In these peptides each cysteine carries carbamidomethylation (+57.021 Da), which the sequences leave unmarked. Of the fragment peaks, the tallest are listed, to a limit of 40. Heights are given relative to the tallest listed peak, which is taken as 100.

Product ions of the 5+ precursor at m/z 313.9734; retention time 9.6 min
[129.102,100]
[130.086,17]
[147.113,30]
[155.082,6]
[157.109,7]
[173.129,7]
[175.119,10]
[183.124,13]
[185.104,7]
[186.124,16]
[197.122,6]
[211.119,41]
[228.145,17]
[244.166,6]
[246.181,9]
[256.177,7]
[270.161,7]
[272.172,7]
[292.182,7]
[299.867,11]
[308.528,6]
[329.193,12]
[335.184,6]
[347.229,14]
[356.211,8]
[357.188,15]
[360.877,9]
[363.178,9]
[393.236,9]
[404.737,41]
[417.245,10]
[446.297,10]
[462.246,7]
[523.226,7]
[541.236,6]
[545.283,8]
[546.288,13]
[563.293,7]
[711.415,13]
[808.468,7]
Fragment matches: 147.113 y1 +K; 246.181 y2 +V; 347.229 y3 +T; 446.297 y4 +V; 292.182 y5^2 +H; 711.415 y7 +GA; 356.211 y7^2; 808.468 y8 +P; 404.737 y8^2; 270.161 y8^3; 360.877 y11^3 +SGK; 228.145 b2 +AR; 357.188 b3 +E; 129.102 y1-18; 130.086 y1-17; 211.119 b2-17; 329.193 a3; 155.082 int PG; 186.124 int GK; 363.178 int PGAH; 462.246 int PGAHV; 563.293 int PGAHVT
Leading candidate: AREESGKPGAHVTVK
Estimated confidence: very strong
Alternatives: none found
Monoisotopic mass: 1564.8322 Da; Share of listed intensity explained: 74%; Bond coverage: 10 of 14; Stretches of unproven order: A1-R2, S5-K7, G9-A10

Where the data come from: organism=Homo sapiens. The technique used to fragment the peptides was HCD.